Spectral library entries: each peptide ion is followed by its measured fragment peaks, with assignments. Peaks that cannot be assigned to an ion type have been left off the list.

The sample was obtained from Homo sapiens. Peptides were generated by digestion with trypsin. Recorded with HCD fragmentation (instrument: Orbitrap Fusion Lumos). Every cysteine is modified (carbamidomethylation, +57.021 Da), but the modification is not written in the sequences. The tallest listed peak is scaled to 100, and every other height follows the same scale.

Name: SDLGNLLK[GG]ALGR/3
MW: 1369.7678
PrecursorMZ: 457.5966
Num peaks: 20
171.1142 6 internal LG
172.0713 13 internal GN
175.0712 33 a2
175.1192 10 y1
203.0661 39 b2
232.1406 39 y2
285.1559 42 internal LGN
328.2004 8 y3-NH3
329.7041 18 y5^2+
345.2254 40 y3
386.2482 17 y6^2+
398.2411 17 internal LGNL
416.2619 100 y4
470.1840 10 b5-NH3
487.2130 9 b5
583.2734 9 b6-NH3
658.4005 100 y5
771.4835 60 y6
884.5645 15 y7
1055.6423 10 y9
ID confidence: very strong

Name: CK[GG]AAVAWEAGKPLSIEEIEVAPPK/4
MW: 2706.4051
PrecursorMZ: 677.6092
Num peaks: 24
159.0915 34 Imm-W
243.1351 9 internal IE
244.1648 24 y2
298.1762 9 internal PLS
341.2192 100 y3
403.1764 11 b2
412.2554 22 y4
474.2164 9 b3
511.3219 13 y5
640.3683 46 y6
644.3201 24 b5
715.3576 61 b6
753.4536 23 y7
783.3893 10 b14-H2O^2+
792.4070 11 b14^2+
854.4542 13 b23^3+
882.4938 21 y8
903.9901 15 y17^2+
913.4644 16 b16^2+
977.9913 24 b17^2+
978.4882 42 b17^2+ isotope
1011.5399 16 y9
1030.4832 10 b8
1421.7988 25 y13
ID confidence: very strong